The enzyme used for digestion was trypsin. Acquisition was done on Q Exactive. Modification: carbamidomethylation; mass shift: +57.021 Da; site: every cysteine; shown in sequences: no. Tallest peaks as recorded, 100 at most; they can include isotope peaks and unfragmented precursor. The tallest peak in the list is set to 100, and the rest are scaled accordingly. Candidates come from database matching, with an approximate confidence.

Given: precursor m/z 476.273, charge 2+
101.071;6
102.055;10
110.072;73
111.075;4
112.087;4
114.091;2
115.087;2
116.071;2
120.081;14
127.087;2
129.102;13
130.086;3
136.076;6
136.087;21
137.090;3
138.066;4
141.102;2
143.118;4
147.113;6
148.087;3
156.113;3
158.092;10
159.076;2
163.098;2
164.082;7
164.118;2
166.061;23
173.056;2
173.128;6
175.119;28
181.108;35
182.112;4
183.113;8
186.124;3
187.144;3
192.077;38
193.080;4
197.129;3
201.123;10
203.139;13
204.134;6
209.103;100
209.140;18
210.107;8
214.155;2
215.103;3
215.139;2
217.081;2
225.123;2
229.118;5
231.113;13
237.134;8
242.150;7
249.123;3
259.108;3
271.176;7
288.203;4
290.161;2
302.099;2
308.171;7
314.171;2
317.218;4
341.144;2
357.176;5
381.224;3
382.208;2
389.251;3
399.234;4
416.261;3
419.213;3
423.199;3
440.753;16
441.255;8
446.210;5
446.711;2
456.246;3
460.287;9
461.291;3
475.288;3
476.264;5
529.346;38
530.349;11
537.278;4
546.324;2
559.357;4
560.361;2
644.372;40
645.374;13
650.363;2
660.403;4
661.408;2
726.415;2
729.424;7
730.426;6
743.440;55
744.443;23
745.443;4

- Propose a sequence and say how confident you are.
  AHVDIQLR
Chance of being right: 99%
Alternatives: nothing close

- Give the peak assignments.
  175.119 (y1+); 288.203 (y2+); 416.261 (y3+); 529.346 (y4+); 644.372 (y5+); 743.440 (y6+); 440.753 (y7++); 209.103 (b2+); 308.171 (b3+); 423.199 (b4+); 158.092 (y1-NH3+); 271.176 (y2-NH3+); 399.234 (y3-NH3+); 726.415 (y6-NH3+); 290.161 (b3-H2O+); 181.108 (a2+); 201.123 (DI-CO internal); 209.140 (HV-CO internal); 214.155 (IQ-CO internal); 215.103 (VD internal); 229.118 (DI internal); 237.134 (HV internal); 242.150 (IQ internal); 357.176 (DIQ internal); 456.246 (VDIQ internal); 101.071 (imm. Q); 110.072 (imm. H); 112.087 (imm. R-NH3); 111.075 (imm. H 13C); 182.112 (a2+ 13C); 210.107 (b2+ 13C); 441.255 (y7++ 13C); 530.349 (y4+ 13C); 645.374 (y5+ 13C); 744.443 (y6+ 13C); 745.443 (y6+ 13C2)

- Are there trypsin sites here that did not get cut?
  No, none.